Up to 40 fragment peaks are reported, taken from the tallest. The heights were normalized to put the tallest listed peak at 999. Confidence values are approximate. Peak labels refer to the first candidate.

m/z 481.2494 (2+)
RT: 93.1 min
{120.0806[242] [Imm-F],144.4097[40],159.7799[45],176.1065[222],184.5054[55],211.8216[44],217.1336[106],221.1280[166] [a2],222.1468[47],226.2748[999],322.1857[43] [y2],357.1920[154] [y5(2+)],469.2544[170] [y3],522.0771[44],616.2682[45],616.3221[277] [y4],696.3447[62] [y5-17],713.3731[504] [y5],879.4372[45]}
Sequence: FTPFFFR (confident, 99%)
Modifications: none; Molecular formula: C51H64N10O9; Explained intensity: 49%; Bond coverage: 4 of 6; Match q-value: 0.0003; Observed mass: 960.484 Da

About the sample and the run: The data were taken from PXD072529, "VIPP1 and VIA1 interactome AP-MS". The study's record names Synechocystis sp. PCC 6803 and Chlamydomonas reinhardtii. Recorded for this sample: extract: co-immunoprecipitation eluate, in-gel trypsin digest. Protease for the digest: trypsin. Note that fragmentation was by HCD.